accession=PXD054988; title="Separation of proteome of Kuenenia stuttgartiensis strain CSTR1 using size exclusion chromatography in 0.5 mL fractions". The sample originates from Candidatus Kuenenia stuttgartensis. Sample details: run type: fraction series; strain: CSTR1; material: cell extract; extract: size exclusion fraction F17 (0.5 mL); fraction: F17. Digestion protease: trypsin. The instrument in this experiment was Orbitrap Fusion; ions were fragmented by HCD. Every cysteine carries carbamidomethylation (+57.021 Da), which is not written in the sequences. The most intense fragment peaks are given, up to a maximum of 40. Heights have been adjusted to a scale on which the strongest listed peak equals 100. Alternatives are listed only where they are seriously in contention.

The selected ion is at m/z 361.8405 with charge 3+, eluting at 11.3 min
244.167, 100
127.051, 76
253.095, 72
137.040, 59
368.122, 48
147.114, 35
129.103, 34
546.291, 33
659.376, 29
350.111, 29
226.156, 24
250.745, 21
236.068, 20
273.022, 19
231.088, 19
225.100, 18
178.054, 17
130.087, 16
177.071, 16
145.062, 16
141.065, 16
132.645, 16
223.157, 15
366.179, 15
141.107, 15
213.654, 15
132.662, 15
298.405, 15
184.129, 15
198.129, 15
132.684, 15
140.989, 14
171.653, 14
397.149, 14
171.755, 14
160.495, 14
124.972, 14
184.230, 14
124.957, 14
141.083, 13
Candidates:
#1 GDDHISNTPK (90%)
PTMs: none
Chemical formula: C44H70N14O18
Calculated mass: 1082.4993 Da
Precursor error: +0.4 ppm
Explained intensity: 35%
Bonds covered: 4 of 9
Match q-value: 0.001
Protein: Glutamate--tRNA ligase (gltX, Q1PYI5)
Position in protein: 185-194
Protein's organism: Kuenenia stuttgartiensis
Peak assignments:
129.103,y1-H2O
130.087,y1-NH3
145.062,a2
147.114,y1
226.156,y2-H2O
244.167,y2
366.179,int. DHI
368.122,int. DDH
546.291,y5
659.376,y6